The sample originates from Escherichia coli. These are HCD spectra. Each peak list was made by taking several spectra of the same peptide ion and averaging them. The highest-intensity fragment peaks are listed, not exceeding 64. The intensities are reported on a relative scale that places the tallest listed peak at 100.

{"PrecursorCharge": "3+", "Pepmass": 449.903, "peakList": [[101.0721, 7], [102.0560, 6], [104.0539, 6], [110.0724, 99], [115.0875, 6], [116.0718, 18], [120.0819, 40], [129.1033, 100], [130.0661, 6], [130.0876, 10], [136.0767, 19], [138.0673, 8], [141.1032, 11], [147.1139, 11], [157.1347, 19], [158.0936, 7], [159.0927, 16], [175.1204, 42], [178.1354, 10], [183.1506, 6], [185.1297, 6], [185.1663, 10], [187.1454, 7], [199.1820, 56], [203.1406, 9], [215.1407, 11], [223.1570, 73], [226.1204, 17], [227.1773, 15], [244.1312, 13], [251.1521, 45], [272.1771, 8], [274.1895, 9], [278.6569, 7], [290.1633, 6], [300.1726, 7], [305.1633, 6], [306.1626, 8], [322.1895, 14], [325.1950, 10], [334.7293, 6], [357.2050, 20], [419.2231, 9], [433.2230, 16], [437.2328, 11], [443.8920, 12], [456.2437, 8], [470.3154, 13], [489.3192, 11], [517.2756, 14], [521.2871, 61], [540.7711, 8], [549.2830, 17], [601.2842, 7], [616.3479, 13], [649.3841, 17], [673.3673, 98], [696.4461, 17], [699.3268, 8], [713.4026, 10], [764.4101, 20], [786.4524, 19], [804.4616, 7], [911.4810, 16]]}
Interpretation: HIWFDKAQFR
Estimated probability: 0.99
Modifications: none
Monoisotopic mass: 1346.6884 Da
Protein: Polyphosphate kinase (ppk, P0A7B1)
Protein's organism: Escherichia coli
Residues whose order the peaks leave open: H1-I2, A7-Q8
Fragment assignments: y1 (175.1204) | y2 (322.1895) | y4 (521.2871) | y5 (649.3841) | y5 2+ (325.1950) | y6 (764.4101) | y7 (911.4810) | y7 2+ (456.2437) | y8 2+ (549.2830) | b2 (251.1521) | b3 (437.2328) | b5 (699.3268) | y1-NH3 (158.0936) | y2-NH3 (305.1633) | y3-NH3 (433.2230) | y8-NH3 2+ (540.7711) | b3-H2O (419.2231) | a2 (223.1570) | internal DK (244.1312) | internal IW-CO (272.1771) | internal IW (300.1726) | Q immonium (101.0721) | H immonium (110.0724) | F immonium (120.0819) | W immonium (159.0927)